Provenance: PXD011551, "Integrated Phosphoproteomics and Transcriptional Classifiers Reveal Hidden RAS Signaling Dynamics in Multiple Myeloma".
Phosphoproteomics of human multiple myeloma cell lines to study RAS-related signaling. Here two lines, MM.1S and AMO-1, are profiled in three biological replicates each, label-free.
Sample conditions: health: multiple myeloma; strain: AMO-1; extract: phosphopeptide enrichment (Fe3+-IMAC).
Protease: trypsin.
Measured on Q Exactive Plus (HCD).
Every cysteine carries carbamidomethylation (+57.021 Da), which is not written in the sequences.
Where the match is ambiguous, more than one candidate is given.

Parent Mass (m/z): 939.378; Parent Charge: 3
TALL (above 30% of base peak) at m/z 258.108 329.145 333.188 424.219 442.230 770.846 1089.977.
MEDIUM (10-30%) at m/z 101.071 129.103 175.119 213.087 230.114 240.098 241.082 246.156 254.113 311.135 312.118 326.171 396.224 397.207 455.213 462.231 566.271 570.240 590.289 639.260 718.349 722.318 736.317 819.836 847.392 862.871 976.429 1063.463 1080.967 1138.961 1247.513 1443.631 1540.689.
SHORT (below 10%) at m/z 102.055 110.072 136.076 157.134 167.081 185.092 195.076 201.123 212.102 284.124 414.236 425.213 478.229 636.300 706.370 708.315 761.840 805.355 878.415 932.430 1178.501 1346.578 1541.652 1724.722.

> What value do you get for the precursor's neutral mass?
A neutral mass of 2815.112 Da follows from (m/z − 1.00728) × 3.

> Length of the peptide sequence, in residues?
24 amino acid residues.

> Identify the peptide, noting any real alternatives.
QEAIPDLEDS(ph)PPVS(ph)DSEEQQESAR, almost certain, 99%

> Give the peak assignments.
329.145 [b3] | 770.846 [y14-H3PO4 2+] | 258.108 [b2] | 424.219 [b4-H2O] | 333.188 [y3] | 442.230 [b4] | 1443.631 [y13-H3PO4] | 311.135 [b3-H2O] | 213.087 [int. PD] | 462.231 [y4] | 819.836 [y14 2+] | 847.392 [y7] | 397.207 [int. AIPD] | 590.289 [y5] | 1063.463 [y9] | 175.119 [y1] | 722.318 [y13-H3PO4 2+] | 312.118 [b3-NH3] | 455.213 [int. PDLE] | 718.349 [y6] | 326.171 [int. IPD] | 570.240 [int. PDLED] | 240.098 [b2-H2O] | 1247.513 [y11-H3PO4] | 976.429 [y8] | 230.114 [a2] | 1540.689 [y14-H3PO4] | 241.082 [b2-NH3] | 101.071 [a1] | 246.156 [y2] | 1138.961 [y20-H3PO4 2+] | 1178.501 [y10] | 1346.578 [y12-H3PO4] | 414.236 [a4] | 636.300 [b6-H2O] | 102.055 [Imm-E] | 185.092 [int. PD-CO]

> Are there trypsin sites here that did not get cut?
None present.

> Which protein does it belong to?
Death-inducer obliterator 1 (DIDO1, Q9BTC0), residues 796 to 819.